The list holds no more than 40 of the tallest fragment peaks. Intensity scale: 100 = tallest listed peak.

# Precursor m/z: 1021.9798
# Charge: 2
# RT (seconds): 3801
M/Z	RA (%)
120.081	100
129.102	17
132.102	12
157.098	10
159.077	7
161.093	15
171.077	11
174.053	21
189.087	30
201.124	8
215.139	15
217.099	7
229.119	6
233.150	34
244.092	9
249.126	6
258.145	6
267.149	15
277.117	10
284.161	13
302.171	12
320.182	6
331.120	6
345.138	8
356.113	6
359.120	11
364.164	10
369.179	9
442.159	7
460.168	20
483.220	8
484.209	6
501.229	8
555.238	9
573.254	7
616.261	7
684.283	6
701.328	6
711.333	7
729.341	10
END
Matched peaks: 120.081 is F immonium, 129.102 is a2, 132.102 is y1, 157.098 is b2, 159.077 is int. TG, 161.093 is int. ST-CO, 171.077 is int. ST-H2O, 189.087 is int. ST, 201.124 is int. VT, 215.139 is y2-H2O, 229.119 is int. DI, 233.150 is y2, 244.092 is int. NE, 258.145 is b3, 277.117 is int. EF, 302.171 is y3-H2O, 320.182 is y3, 345.138 is int. NET, 359.120 is int. GGED, 483.220 is b6-H2O, 501.229 is b6, 616.261 is b7, 711.333 is b8-H2O, 729.341 is b8
Top hit: GVTGGEDIANETGVEFFSTL (very likely, 90%)
Formula: C89H135N21O34; Matched intensity: 70%; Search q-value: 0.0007; Neutral mass: 2041.945 Da; Order not fixed by the main ion series: G1-V2, G4-E6, A9-F17

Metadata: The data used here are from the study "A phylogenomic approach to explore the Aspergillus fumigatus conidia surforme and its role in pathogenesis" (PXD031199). Recorded for this sample: material: conidial surface peptides (trypsin shaving); medium: potato dextrose agar. Proteins were subjected to digestion with trypsin. Recorded on Q Exactive HF.